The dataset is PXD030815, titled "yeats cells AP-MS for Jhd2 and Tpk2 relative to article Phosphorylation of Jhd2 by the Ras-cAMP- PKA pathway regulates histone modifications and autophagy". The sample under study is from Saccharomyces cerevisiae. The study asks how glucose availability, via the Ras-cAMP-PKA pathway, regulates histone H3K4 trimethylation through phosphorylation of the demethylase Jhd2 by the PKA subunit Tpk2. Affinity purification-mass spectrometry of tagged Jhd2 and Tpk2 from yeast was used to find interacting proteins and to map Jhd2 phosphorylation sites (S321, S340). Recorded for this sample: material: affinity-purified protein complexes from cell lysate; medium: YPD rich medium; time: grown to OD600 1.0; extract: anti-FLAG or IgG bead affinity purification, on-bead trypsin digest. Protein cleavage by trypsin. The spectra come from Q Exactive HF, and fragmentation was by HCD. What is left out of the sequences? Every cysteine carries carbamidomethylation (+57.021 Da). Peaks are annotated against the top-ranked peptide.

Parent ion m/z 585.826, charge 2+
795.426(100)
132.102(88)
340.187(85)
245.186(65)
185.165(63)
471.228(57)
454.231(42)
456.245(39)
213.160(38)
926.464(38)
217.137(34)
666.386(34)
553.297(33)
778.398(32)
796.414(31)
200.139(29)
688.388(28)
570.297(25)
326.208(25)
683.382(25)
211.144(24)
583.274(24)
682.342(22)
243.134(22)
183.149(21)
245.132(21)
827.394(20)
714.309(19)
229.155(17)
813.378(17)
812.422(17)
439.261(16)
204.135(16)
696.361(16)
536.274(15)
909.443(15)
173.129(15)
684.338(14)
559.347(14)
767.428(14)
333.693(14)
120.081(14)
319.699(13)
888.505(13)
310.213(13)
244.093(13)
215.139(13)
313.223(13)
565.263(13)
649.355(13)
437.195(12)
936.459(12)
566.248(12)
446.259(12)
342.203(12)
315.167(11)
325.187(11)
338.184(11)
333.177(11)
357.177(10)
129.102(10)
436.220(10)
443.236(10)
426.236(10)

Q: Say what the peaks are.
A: 132.10 y1; 185.17 a2; 213.16 b2; 245.19 y2; 325.19 internal-NPL; 340.19 internal-PLE; 342.20 b3; 357.18 internal-IEN; 454.23 internal-IENP; 456.25 b4; 471.23 internal-PLEM; 536.27 b5-NH3; 553.30 b5; 649.36 b6-NH3; 666.39 b6; 767.43 a7; 778.40 b7-NH3; 795.43 b7; 812.42 y7-NH3; 909.44 b8-NH3; 926.46 b8

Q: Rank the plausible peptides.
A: VIENPLEMLL
Probability: 99%
Close rivals: -